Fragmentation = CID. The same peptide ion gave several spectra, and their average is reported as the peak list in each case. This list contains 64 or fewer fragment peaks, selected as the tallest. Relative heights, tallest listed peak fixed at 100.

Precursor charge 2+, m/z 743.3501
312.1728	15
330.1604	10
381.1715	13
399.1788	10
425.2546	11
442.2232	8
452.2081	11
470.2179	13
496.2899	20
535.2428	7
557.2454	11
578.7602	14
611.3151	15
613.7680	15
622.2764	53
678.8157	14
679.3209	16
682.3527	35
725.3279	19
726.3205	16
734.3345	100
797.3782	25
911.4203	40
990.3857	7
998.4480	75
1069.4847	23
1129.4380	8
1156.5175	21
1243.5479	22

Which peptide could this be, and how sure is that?
ELSSASNDADALHR - 0.99

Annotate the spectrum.
312.1728 y2, 330.1604 b3, 399.1788 b4-H2O, 425.2546 y3, 470.2179 b5-H2O, 496.2899 y4, 535.2428 y10 2+, 557.2454 b6-H2O, 578.7602 y11 2+, 611.3151 y5, 613.7680 y12-NH3 2+, 622.2764 y12 2+, 678.8157 y13 2+, 679.3209 y13 2+ isotope, 682.3527 y6, 734.3345 precursor-H2O 2+, 797.3782 y7, 911.4203 y8, 990.3857 b10, 998.4480 y9, 1069.4847 y10, 1156.5175 y11, 1243.5479 y12

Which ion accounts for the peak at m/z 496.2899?
What appears at m/z 496.2899 is y4, namely the last 4 residues (ALHR), charge 1+.

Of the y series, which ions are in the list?
y2, y3, y4, y5, y6, y7, y8, y9, y10, y11, y12 and y13.

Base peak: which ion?
You are looking at precursor-H2O 2+ at m/z 734.3345, which corresponds to the whole peptide after loss of water.

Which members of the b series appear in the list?
b3 and b10.